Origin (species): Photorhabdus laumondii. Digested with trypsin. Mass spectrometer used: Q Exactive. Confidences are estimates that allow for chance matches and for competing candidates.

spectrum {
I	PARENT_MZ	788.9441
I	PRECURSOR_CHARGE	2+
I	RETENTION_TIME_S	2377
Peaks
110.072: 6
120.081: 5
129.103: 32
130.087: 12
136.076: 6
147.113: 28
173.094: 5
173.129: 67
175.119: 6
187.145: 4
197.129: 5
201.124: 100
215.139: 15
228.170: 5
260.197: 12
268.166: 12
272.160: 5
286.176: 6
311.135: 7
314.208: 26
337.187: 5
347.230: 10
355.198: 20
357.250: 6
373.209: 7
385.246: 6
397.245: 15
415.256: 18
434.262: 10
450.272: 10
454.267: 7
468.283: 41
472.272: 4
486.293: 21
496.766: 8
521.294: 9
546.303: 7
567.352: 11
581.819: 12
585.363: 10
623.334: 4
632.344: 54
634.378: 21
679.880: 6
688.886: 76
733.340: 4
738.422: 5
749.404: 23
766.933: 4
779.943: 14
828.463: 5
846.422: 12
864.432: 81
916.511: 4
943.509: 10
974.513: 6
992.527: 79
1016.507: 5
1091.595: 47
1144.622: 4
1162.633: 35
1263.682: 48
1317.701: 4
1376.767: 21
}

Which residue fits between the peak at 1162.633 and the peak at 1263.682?
For a gap of 101.049, the match is threonine (T), with residue mass 101.048.

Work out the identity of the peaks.
y1 +K at 147.11 | y2 +L at 260.20 | y3 +S at 347.23 | y4 +S at 434.26 | y5 +S at 521.29 | y6 +L at 634.38 | y7 +D at 749.40 | y8 +N[+0.9840] at 864.43 | y9 +K at 992.53 | y9 2+ at 496.77 | y10 +V at 1091.60 | y10 2+ at 546.30 | y11 +A at 1162.63 | y11 2+ at 581.82 | y12 +T at 1263.68 | y12 2+ at 632.34 | y13 +I at 1376.77 | y13 2+ at 688.89 | y14 2+ +V at 738.42 | b2 +TV at 201.12 | b3 +I at 314.21 | b4 +T at 415.26 | b5 +A at 486.29 | b6 +V at 585.36 | b9 +KN[+0.9840]D at 943.51 | b13 at 1317.70 | y1-H2O at 129.10 | y1-NH3 at 130.09 | y8-H2O at 846.42 | y9-H2O at 974.51 | y11-H2O at 1144.62 | y12-H2O 2+ at 623.33 | y13-H2O 2+ at 679.88 | b4-H2O at 397.25 | b5-H2O at 468.28 | b6-H2O at 567.35 | a2 at 173.13 | parent-H2O 2+ at 779.94 | int TA at 173.09 | int IT-CO at 187.15 | int IT-H2O at 197.13 | int IT at 215.14 | int VK at 228.17 | int ITA-H2O at 268.17 | int TAV at 272.16 | int ITA at 286.18 | int VITA at 385.25

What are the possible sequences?
TVITAVKN[+0.9840]DLSSSLK
Confidence: 99%